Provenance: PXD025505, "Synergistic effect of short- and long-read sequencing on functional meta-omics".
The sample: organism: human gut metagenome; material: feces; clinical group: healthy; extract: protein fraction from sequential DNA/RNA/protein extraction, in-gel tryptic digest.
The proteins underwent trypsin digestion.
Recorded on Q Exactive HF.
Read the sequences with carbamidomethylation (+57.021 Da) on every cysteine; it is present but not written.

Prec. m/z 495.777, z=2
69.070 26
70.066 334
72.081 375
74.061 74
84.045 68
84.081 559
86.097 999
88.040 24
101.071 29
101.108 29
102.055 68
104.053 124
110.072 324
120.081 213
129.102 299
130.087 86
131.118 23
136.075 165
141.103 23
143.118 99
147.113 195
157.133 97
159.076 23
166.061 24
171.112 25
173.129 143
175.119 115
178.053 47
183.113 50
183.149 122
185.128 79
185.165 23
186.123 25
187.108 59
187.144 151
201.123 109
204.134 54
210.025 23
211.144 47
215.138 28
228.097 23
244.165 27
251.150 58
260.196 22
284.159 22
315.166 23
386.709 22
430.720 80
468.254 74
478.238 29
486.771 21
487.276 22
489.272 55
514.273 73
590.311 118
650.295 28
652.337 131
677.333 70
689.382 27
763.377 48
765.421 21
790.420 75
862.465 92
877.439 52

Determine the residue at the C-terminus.
Lysine (K)

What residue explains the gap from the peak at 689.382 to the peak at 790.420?
Measured gap 101.038 versus residue mass 101.048: a match to threonine (T).

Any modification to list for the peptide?
No, none.

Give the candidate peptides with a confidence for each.
1. ISTVTGDAVK	very high

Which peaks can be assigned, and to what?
{"147.11": "y_1", "489.27": "y_5", "590.31": "y_6", "689.38": "y_7", "790.42": "y_8", "201.12": "b_2", "129.10": "y_1-H2O", "130.09": "y_1-NH3", "386.71": "y_8-H2O^2", "430.72": "y_9-NH3^2", "183.11": "b_2-H2O", "284.16": "b_3-H2O", "173.13": "a_2", "486.77": "prec-H2O^2", "72.08": "imm. V", "74.06": "imm. T", "84.08": "imm. K-NH3", "86.10": "imm. L/I", "88.04": "imm. D", "101.11": "imm. K", "487.28": "prec-H2O^2 iso1"}

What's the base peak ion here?
The peak at m/z 86.097 belongs to imm. L/I, i.e. the immonium ion of leucine or isoleucine.

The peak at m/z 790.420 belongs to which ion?
The peak at m/z 790.420 belongs to y_8, i.e. the last 8 residues (TVTGDAVK), charge 1+.

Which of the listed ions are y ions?
y1, y5, y6, y7 and y8.

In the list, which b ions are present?
b2.